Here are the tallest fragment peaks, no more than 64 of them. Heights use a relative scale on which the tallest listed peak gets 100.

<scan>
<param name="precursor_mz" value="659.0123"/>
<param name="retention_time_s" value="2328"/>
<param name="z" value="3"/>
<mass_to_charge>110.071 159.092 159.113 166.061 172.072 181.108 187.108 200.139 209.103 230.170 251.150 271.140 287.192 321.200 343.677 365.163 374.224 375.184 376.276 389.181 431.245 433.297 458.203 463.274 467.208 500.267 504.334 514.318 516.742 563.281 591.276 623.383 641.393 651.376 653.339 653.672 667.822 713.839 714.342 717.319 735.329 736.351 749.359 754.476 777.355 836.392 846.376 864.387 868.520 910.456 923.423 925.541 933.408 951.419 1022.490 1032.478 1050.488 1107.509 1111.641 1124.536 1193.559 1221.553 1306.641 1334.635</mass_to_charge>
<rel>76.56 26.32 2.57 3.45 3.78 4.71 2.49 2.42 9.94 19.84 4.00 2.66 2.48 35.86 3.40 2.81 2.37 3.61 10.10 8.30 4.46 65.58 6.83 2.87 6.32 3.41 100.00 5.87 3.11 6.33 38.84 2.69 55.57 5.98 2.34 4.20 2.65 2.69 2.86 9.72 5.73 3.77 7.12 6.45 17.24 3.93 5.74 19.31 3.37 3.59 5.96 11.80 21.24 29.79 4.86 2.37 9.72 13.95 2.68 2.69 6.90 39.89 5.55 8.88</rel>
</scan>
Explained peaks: 376.276: y1 +K[TMT6plex]; 433.297: y2 +G; 504.334: y3 +A; 641.393: y4 +H; 321.200: y4^2; 754.476: y5 +I; 868.520: y6 +N; 925.541: y7 +G; 463.274: y7^2; 1111.641: y9 +SV; 287.192: b1 +[TMT6plex]-G; 374.224: b2 +S; 431.245: b3 +G; 591.276: b4 +C[Carbamidomethyl]; 777.355: b5 +W; 864.387: b6 +S; 951.419: b7 +S; 1050.488: b8 +V; 1107.509: b9 +G; 1221.553: b10 +N; 1334.635: b11 +I; 736.351: b12^2 +H; 623.383: y4-H2O; 846.376: b6-H2O; 933.408: b7-H2O; 1032.478: b8-H2O; 563.281: a4; 749.359: a5; 836.392: a6; 923.423: a7; 1022.490: a8; 1193.559: a10; 1306.641: a11; 653.339: precursor-NH3^3; 159.113: int. SV-CO; 172.072: int. GN; 181.108: int. HA-CO; 187.108: int. SV; 209.103: int. HA; 251.150: int. IH; 271.140: int. VGN; 110.071: H immonium; 159.092: W immonium; 230.170: cleaved tag; 653.672: precursor-NH3^3 isotope
Call: [TMT6plex]-GSGC[Carbamidomethyl]WSSVGNIHAGK[TMT6plex] - 99%
PTMs: a TMT 6/10/11-plex tag on the N-terminus, carbamidomethylation on C4 and a TMT 6/10/11-plex tag on K15
Theoretical neutral mass: 1974.0147 Da
Matched intensity: 89%
Protein: Meprin A subunit beta (Mep1b, Q61847)
Location: 122-136
Protein's organism: Mus musculus
Residues whose order the peaks leave open: none

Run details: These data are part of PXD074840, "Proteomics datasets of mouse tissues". The sample was sourced from Mus musculus. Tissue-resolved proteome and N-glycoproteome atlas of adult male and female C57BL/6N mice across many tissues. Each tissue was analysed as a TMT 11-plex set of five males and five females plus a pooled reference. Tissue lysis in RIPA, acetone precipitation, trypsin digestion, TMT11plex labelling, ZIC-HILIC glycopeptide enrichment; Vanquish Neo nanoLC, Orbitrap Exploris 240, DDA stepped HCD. Sample details: strain: C57BL/6N; sex: male and female mixed in TMT set. Proteins were cut into peptides with trypsin. Setup: Orbitrap Exploris 240, HCD.